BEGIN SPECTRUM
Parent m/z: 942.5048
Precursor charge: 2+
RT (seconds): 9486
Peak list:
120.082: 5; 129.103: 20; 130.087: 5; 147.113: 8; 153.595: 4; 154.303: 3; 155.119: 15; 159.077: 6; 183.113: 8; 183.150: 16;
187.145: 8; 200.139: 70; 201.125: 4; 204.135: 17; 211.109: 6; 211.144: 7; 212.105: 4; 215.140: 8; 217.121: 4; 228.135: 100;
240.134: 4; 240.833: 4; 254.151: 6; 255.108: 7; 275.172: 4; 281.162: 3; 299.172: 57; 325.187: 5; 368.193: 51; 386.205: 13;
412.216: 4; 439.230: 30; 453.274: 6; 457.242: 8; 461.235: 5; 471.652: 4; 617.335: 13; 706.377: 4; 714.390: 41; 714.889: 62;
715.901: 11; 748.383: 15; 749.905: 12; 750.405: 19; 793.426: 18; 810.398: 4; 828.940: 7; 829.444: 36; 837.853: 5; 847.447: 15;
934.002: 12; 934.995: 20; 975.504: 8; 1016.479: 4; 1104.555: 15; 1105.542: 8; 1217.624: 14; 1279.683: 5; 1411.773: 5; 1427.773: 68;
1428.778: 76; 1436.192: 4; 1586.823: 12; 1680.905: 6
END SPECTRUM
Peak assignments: y1 147.113; y2 204.135; y4 461.235; y5 617.335; y6 748.383; y7 847.447; y8 975.504; y9 1104.555; y10 1217.624; y12 1427.773; y12++ 714.390; y13++ 749.905; y14++ 793.426; y15++ 828.940; b2 228.135; b3 299.172; b4 386.205; b5 457.242; y1-H2O 129.103; y1-NH3 130.087; y7-H2O 829.444; b2-NH3 211.109; b3-H2O 281.162; b4-H2O 368.193; b5-H2O 439.230; a2 200.139; precursor-NH3++ 934.002; internal AS 159.077; internal PL-CO 183.150; internal PL 211.144; internal PLLE 453.274; y12++ iso1 714.889; y13++ iso1 750.405; y12 iso1 1428.778
Match: NLASAPLLEQVMRQEGK - high
Mods: none | Theoretical neutral mass: 1882.9935 Da | Precursor mass error: +0.8 ppm | Bond coverage: 13 of 16 | Protein match: Sterol 26-hydroxylase, mitochondrial (CYP27A1, Q02318) | Position in protein: 107-123 | Species: Homo sapiens | Neutral mass: 1882.995 Da

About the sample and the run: Sampled organism(s): Homo sapiens. Sample conditions: method: Q Exactive, LC-MS/MS. Peptide fragmentation: HCD.